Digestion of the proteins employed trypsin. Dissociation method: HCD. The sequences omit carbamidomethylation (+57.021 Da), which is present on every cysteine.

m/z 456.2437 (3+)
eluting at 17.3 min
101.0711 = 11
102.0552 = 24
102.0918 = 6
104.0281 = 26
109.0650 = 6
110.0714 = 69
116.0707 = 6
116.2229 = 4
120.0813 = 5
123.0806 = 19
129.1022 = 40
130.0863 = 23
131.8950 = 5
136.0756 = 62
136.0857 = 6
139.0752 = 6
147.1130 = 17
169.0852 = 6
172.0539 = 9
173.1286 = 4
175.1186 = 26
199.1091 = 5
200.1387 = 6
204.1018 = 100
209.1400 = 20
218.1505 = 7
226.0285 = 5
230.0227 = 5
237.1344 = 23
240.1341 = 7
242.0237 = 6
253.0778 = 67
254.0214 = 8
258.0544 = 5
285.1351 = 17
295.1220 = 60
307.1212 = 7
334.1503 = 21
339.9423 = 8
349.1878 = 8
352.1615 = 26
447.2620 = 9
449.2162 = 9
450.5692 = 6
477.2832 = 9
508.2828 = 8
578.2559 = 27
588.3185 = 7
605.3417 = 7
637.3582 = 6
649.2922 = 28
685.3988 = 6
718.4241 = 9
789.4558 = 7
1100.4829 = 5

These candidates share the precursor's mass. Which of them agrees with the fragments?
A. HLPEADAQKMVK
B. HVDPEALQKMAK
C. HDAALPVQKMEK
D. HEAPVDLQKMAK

HVDPEALQKMAK, choice B. Tally of matched b and y ions: 1 for A, 13 for B, 2 for C and 7 for D.

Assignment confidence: 99%
Ion assignments: 110.0714 (imm. H), 129.1022 (y1-H2O), 649.2922 (b6), 578.2559 (b5), 352.1615 (b3), 102.0552 (imm. E), 130.0863 (y1-NH3), 237.1344 (b2), 334.1503 (b3-H2O), 209.1400 (a2), 147.1130 (y1), 101.0711 (imm. Q), 718.4241 (y6), 449.2162 (b4), 477.2832 (y4), 508.2828 (y9^2), 349.1878 (y3), 789.4558 (y7), 588.3185 (y5-NH3), 605.3417 (y5), 218.1505 (y2), 200.1387 (y2-H2O), 450.5692 (p-NH3^3)